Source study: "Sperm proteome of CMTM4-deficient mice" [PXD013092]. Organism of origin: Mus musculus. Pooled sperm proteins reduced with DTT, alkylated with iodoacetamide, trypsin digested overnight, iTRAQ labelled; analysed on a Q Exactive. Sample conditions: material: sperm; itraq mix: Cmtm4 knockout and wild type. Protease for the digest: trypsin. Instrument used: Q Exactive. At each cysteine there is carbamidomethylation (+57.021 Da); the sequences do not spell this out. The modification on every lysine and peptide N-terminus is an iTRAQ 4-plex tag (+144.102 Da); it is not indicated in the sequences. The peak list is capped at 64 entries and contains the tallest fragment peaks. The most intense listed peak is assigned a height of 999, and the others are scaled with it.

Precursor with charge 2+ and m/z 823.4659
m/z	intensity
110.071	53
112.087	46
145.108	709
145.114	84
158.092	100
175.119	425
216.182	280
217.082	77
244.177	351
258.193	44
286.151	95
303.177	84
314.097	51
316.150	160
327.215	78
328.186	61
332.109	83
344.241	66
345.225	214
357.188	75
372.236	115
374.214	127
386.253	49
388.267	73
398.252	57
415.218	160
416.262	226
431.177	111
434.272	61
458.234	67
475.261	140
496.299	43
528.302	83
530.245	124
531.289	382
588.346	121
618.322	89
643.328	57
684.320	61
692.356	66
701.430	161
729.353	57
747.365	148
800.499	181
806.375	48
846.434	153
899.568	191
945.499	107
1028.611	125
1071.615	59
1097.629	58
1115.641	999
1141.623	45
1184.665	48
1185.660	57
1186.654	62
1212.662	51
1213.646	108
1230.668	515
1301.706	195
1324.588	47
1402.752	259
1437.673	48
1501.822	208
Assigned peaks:
| m/z | ion |
|---|---|
| 1115.64 | y11 |
| 145.11 | tag ion |
| 1230.67 | y12 |
| 175.12 | y1 |
| 531.29 | b4 |
| 244.18 | b1 |
| 216.18 | a1 |
| 1402.75 | y14 |
| 416.26 | b3 |
| 345.23 | b2 |
| 1301.71 | y13 |
| 899.57 | y9 |
| 800.50 | y8 |
| 701.43 | y7 |
| 415.22 | int. SEVV |
| 316.15 | int. SEV |
| 846.43 | b7 |
| 747.37 | b6 |
| 475.26 | y5 |
| 374.21 | y4 |
| 1028.61 | y10 |
| 588.35 | y6 |
| 431.18 | int. N[+0.9840]SEV |
| 1213.65 | y12-NH3 |
| 945.50 | b8 |
| 158.09 | y1-NH3 |
| 286.15 | y3-NH3 |
| 618.32 | b5 |
| 303.18 | y3 |
| 332.11 | int. N[+0.9840]SE |
| 327.22 | b2-H2O |
| 217.08 | int. SE |
| 357.19 | y4-NH3 |
| 388.27 | a3 |
| 458.23 | y5-NH3 |
| 328.19 | int. EVV |
| 1097.63 | y11-H2O |
| 729.35 | b6-H2O |
| 398.25 | b3-H2O |
| 1212.66 | y12-H2O |
| 314.10 | int. N[+0.9840]SE-H2O |
| 112.09 | Imm-R-NH3 |
Best candidate: VTAN[+0.9840]SEVVIITAGAR
Estimated confidence: 99%
Elemental formula: C68[13C]3H124N19[15N]O24 | Precursor mass error: +0.2 ppm | Explained intensity: 84% | Cleavages seen: 13 of 14 | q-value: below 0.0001 | From protein: L-lactate dehydrogenase (Ldhal6b, Q8BVP2) | Taxon: Mus musculus | Observed mass: 1644.917 Da | Order taken from the database: G13-A14